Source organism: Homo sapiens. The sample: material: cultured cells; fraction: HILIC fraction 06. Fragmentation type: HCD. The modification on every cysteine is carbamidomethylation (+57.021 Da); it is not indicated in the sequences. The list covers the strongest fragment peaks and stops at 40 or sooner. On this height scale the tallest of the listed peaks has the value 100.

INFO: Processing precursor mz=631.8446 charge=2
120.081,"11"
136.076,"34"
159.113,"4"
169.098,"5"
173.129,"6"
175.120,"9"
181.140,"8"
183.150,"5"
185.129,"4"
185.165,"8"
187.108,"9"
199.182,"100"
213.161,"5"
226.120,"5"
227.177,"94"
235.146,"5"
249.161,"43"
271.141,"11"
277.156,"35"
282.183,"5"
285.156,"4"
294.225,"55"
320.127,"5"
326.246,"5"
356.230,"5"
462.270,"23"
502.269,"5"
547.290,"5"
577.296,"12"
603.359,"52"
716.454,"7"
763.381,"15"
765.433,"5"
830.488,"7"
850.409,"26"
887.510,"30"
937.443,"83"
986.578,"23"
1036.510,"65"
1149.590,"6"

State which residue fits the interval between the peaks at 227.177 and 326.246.
The gap amounts to 99.069; the matching residue is valine (V) at residue mass 99.068.

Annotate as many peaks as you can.
| m/z | ion |
|---|---|
| 159.11 | internal-VS-CO |
| 169.10 | internal-VS-H2O |
| 175.12 | y1 |
| 185.17 | internal-LV-CO |
| 187.11 | internal-VS |
| 199.18 | a2 |
| 213.16 | internal-LV |
| 227.18 | b2 |
| 326.25 | b3 |
| 462.27 | y4 |
| 577.30 | y5 |
| 763.38 | y6 |
| 850.41 | y7 |
| 937.44 | y8 |
| 1036.51 | y9 |
| 1149.59 | y10 |

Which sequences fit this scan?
{"LLVSSWDTSVR": "99%"}

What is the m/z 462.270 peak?
m/z 462.270: y4, the last 4 residues (TSVR), charge 1+.

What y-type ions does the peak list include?
y1, y4, y5, y6, y7, y8, y9 and y10.

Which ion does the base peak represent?
That's a2 at m/z 199.182, in other words the first 2 residues (LL), charge 1+, minus CO.

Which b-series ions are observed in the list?
b2 and b3.